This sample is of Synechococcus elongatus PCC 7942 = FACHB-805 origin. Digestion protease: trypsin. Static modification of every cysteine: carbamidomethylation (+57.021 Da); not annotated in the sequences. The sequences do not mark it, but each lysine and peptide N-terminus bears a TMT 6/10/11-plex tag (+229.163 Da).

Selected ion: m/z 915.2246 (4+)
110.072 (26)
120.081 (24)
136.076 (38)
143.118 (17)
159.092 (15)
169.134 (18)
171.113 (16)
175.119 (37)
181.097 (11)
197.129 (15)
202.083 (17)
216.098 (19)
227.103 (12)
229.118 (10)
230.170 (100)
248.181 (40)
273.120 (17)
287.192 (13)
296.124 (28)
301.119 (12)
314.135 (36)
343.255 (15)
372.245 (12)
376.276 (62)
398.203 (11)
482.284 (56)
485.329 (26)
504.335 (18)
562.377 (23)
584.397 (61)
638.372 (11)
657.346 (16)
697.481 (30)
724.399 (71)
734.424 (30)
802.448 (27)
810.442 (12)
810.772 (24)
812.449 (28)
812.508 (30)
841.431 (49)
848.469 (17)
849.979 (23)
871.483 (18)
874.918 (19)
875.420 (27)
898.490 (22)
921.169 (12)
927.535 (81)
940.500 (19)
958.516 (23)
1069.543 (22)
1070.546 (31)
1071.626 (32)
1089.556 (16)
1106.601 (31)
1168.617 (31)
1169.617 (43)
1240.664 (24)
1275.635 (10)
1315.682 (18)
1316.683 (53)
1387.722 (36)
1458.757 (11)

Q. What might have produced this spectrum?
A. AALVIDDPTDLLTNVEPGSTMWMSHGDSVK
Conf.: 99%

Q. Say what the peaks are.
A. 110.072 [Imm-H], 159.092 [Imm-W], 230.170 [tag ion], 296.124 [int(DPT-18)], 314.135 [int(DPT)], 372.245 [b2], 376.276 [y1], 485.329 [b3], 562.377 [y3], 584.397 [b4], 697.481 [b5], 734.424 [y5], 812.508 [b6], 871.483 [y6], 874.918 [y14^2], 875.420 [y14^2 M+1], 927.535 [b7], 940.500 [y7-18], 958.516 [y7], 1089.556 [y8], 1240.664 [b10], 1275.635 [y9]